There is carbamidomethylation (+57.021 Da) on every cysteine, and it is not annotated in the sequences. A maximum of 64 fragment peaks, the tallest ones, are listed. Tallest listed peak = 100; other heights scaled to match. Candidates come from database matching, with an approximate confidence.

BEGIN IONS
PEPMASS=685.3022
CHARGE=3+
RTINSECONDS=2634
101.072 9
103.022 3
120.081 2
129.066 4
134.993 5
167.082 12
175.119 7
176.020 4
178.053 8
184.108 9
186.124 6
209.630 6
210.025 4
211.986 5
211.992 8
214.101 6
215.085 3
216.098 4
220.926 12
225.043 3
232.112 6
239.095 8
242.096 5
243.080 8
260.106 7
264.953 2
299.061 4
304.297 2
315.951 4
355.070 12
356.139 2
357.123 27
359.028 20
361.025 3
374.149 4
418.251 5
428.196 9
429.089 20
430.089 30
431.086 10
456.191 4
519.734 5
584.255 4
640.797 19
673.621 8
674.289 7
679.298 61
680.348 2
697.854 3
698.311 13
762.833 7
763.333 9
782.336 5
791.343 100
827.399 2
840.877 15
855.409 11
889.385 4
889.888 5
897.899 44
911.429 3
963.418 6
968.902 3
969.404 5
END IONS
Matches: {"QMNVGEDLENEDFDSRR": "99%"}
Modified residues: none; Protein: TATA box-binding protein-associated factor RNA polymerase I subunit D (TAF1D, Q9H5J8); Protein positions: 179-195; Taxon: Homo sapiens; Stretches of unproven order: N10-D12, F13-D14, S15-R16
Peak labels: {"791.343": "y13++", "679.298": "parent-H2O+++", "897.899": "y15++", "357.123": "b3-NH3", "640.797": "y10++", "840.877": "y14++", "698.311": "y11++", "101.072": "a1", "763.333": "y12++ 13C", "243.080": "b2-NH3", "260.106": "b2", "762.833": "y12++", "175.119": "y1", "232.112": "a2", "963.418": "y16++", "209.630": "y3++", "519.734": "y8++", "782.336": "y13-H2O++", "418.251": "y3", "242.096": "b2-H2O", "889.888": "y15-NH3++ 13C", "584.255": "y9++", "456.191": "b4-NH3", "374.149": "b3", "889.385": "y15-NH3++", "680.348": "y5", "120.081": "immonium F", "356.139": "b3-H2O"}

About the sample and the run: The sample is from Homo sapiens. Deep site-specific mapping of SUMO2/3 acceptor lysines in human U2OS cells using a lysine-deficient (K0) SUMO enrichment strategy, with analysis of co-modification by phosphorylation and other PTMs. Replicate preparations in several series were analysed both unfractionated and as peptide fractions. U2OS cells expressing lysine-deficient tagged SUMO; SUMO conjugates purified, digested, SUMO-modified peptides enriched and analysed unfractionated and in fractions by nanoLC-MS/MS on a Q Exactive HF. Conditions of this sample: strain: U2OS; material: cells; method: Q Exactive HF; fraction: F1. Proteolysis was carried out with trypsin. Acquired with HCD fragmentation.